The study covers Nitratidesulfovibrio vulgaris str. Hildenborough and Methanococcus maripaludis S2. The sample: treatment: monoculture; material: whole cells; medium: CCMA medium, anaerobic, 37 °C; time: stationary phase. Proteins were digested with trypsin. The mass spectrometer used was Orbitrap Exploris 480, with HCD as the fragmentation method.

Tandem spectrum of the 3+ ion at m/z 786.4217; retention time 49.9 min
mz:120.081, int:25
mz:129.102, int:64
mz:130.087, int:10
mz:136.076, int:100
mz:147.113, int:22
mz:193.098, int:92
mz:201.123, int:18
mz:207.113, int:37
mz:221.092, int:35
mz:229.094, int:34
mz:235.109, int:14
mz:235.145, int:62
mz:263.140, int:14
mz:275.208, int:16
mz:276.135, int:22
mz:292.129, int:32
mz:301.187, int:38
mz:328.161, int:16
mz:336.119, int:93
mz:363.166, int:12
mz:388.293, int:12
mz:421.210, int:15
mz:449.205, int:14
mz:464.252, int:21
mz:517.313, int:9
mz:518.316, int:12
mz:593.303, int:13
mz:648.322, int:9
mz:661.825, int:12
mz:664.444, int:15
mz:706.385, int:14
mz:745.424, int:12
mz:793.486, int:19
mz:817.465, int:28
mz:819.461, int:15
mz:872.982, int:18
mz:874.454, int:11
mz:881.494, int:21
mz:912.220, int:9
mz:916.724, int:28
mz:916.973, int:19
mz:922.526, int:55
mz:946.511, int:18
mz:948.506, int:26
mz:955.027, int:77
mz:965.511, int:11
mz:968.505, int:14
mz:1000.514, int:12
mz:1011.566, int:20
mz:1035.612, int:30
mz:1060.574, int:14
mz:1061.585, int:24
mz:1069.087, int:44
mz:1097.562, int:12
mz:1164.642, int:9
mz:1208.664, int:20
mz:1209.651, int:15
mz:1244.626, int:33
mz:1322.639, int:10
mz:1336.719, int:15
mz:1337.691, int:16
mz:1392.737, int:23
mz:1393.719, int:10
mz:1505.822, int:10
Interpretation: GYDIFQKINNEIEEYLLKK [very strong]
Monoisotopic mass: 2356.2315 Da
Matched intensity: 63%
Bonds covered: 15 of 18
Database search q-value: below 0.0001
Stretches of unproven order: G1-Y2, Y15-L16
Fragment matches: 120.08 F immonium; 129.10 y1-H2O; 130.09 y1-NH3; 136.08 Y immonium; 147.11 y1; 193.10 a2; 221.09 b2; 229.09 int(NN); 275.21 y2; 276.14 int(FQ); 336.12 b3; 388.29 y3; 421.21 a4; 449.21 b4; 517.31 int(IFQK); 661.83 b11²⁺; 664.44 y5; 793.49 y6; 817.47 y13²⁺; 872.98 y14-NH3²⁺; 881.49 y14²⁺; 922.53 y7; 946.51 y15-NH3²⁺; 955.03 y15²⁺; 965.51 b8; 1011.57 y16²⁺; 1035.61 y8; 1060.57 y17-NH3²⁺; 1069.09 y17²⁺; 1097.56 b18-NH3²⁺; 1164.64 y9; 1322.64 b11; 1392.74 y11; 1505.82 y12
Likely interfering peptide: SFGAFIELLEYPGK, 2+, precursor 785.91. Ions: 235.11 b2; 292.13 b3; 301.19 y3; 363.17 b4; 464.25 y4; 819.46 y7; 948.51 y8; 1061.59 y9; 1208.66 y10; 1336.72 y12